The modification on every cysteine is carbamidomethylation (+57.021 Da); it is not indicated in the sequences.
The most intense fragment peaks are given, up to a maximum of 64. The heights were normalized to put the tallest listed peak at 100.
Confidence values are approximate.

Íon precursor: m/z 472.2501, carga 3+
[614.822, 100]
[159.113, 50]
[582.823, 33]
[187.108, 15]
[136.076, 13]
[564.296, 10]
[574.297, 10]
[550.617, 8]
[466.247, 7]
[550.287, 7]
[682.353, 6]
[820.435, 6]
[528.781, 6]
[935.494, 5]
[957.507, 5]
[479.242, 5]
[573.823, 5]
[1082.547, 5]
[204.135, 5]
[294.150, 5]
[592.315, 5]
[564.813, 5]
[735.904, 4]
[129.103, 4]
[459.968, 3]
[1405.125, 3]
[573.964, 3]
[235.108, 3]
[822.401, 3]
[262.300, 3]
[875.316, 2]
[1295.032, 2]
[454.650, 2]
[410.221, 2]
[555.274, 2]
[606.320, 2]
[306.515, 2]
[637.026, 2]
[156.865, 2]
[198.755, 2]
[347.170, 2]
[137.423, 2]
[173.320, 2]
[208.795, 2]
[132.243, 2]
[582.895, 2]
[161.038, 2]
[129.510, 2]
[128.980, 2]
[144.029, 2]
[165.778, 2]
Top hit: SVTAVHK(+100.02)ANIM(+15.99)K
Estimated confidence: confident, 99%
Mods: succinylation on K7 and oxidation on M11 | Formula: C60H103N17O20S | Mass error: -0.1 ppm | Bonds covered: 7 of 11 | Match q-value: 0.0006 | Taxon: Saccharomyces cerevisiae
Peak identities:
  129.103 y1-H2O
  159.113 a2
  187.108 b2
  294.150 y2
  410.221 y10+++
  466.247 parent-H2O+++
  479.242 y7++
  528.781 y8++
  564.296 y9++
  582.823 y10-CH4SO++
  592.315 y5
  614.822 y10++
  820.435 y6

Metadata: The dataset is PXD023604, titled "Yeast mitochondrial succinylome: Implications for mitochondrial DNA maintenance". The origin of the sample is Saccharomyces cerevisiae. Digestion was done with trypsin. The instrument was LTQ Orbitrap Elite, and the fragmentation method was HCD.